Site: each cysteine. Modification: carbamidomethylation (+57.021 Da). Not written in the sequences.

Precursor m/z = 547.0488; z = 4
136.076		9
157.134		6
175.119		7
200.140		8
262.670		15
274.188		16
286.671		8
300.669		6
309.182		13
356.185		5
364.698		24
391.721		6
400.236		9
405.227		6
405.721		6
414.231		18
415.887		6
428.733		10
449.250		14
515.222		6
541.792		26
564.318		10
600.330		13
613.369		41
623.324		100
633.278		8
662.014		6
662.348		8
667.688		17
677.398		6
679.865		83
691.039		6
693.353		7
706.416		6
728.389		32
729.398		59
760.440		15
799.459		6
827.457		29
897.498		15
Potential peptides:
* ALRQMQVLYGQHFPIEVR	confident
Modifications: none | Precursor mass error: +1.6 ppm | Matched intensity: 81% | Bond coverage: 11 of 17 | Species: Homo sapiens | Observed mass: 2184.166 Da | Stretches of unproven order: A1-L2, R3-M5, G10-Q11, P14-E16
What each peak is: 136.076 is Y immonium, 157.134 is a2, 175.119 is y1, 274.188 is y2, 300.669 is b5^2, 356.185 is b6-NH3^2, 364.698 is b6^2, 405.227 is b7-H2O^2, 405.721 is b7-NH3^2, 414.231 is b7^2, 415.887 is y10^3, 449.250 is y7^2, 541.792 is y9^2, 600.330 is b5, 613.369 is y5, 623.324 is y10^2, 667.688 is y16^3, 679.865 is y11^2, 728.389 is b6, 729.398 is y12^2, 760.440 is y6, 799.459 is a7, 827.457 is b7, 897.498 is y7

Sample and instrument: Species sampled: Homo sapiens. The fragments were produced by HCD.